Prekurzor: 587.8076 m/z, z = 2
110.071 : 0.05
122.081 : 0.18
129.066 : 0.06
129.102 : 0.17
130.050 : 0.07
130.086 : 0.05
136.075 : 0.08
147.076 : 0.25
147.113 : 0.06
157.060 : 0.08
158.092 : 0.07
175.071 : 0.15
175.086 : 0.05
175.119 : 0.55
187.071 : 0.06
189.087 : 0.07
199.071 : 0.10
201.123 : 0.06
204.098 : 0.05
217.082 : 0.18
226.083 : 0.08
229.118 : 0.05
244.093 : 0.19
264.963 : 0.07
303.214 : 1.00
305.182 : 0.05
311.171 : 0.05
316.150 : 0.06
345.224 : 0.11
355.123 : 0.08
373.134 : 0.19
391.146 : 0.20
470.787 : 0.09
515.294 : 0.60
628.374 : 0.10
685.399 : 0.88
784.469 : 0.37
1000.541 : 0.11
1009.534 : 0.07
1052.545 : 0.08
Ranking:
#1 SSSEVGIPDKR | 0.99
Mods: none
Elemental formula: C48H83N15O19
Theoretical neutral mass: 1173.5990 Da
Bonds covered: 7 of 10
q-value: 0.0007
Precursor neutral mass: 1173.601 Da
Fragment assignments: 175.12 (y1), 303.21 (y2), 515.29 (y4), 628.37 (y5), 685.40 (y6), 784.47 (y7), 1000.54 (y9), 175.07 (b2), 391.15 (b4), 158.09 (y1-NH3), 157.06 (b2-H2O), 244.09 (b3-H2O), 373.13 (b4-H2O), 147.08 (a2), 189.09 (int(SE-CO)), 199.07 (int(SE-H2O)), 201.12 (int(EV-CO)), 217.08 (int(SE)), 229.12 (int(EV)), 316.15 (int(SEV))

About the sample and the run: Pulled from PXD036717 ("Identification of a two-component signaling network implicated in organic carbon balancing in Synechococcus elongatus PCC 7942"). Taxon: Synechococcus elongatus PCC 7942 = FACHB-805. Experimental condition: strain: PCC 7942; material: cells; genotype: sucrose export strain (CscB-SPS); extract: streptavidin-enriched biotinylated proteins; comparison: ManS-APEX2 bait versus parent strain without fusion. enzyme=trypsin. Run on Q Exactive. Multiply charged fragments may be listed at their singly charged m/z, since the data were charge-deconvoluted.